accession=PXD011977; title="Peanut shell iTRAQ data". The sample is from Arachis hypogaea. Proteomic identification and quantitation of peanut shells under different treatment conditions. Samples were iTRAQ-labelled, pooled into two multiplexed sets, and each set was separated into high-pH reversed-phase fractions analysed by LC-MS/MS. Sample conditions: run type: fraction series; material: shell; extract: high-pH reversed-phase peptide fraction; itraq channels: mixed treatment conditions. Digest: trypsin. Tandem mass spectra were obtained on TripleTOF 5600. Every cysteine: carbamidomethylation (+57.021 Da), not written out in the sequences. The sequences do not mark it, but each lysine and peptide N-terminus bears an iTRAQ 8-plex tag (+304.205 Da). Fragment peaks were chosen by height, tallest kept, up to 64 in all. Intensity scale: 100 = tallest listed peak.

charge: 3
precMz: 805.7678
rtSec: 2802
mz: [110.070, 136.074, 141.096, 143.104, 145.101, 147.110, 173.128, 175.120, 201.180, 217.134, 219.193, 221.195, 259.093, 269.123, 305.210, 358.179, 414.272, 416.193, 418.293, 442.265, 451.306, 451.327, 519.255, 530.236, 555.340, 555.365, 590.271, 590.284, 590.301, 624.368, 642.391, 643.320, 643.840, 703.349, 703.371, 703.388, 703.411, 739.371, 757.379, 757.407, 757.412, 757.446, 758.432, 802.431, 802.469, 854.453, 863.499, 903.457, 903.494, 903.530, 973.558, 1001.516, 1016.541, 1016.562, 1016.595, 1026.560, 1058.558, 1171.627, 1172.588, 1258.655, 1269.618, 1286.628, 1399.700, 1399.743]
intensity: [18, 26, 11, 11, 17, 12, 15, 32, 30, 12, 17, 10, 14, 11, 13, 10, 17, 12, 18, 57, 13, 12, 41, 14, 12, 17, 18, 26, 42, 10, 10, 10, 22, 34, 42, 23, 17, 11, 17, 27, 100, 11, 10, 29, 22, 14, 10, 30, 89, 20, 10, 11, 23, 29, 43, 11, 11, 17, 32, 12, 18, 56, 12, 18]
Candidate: HLSDPFGNNLLTVIAGSAER
Match probability: 0.99
Calculated mass: 2414.2861 Da
Precursor error: -1.9 ppm
Cleavages seen: 16 of 19
Precursor neutral mass: 2414.282 Da
Residues whose order the peaks leave open: G16-E19
Matched peaks: 110.07 is imm(H), 175.12 is y1, 305.21 is tag ion, 358.18 is y3-NH3, 414.27 is a1, 416.19 is internal-PFGN, 442.27 is b1, 519.26 is y5, 530.24 is internal-PFGNN, 555.37 is b2, 590.28 is y6, 624.37 is b3-H2O, 642.39 is b3, 643.32 is internal-PFGNNL, 703.37 is y7, 757.41 is b4, 802.43 is y8, 854.45 is b5, 903.49 is y9, 1001.52 is b6, 1016.56 is y10, 1058.56 is b7, 1172.59 is b8, 1269.62 is b9-NH3, 1286.63 is b9, 1399.74 is b10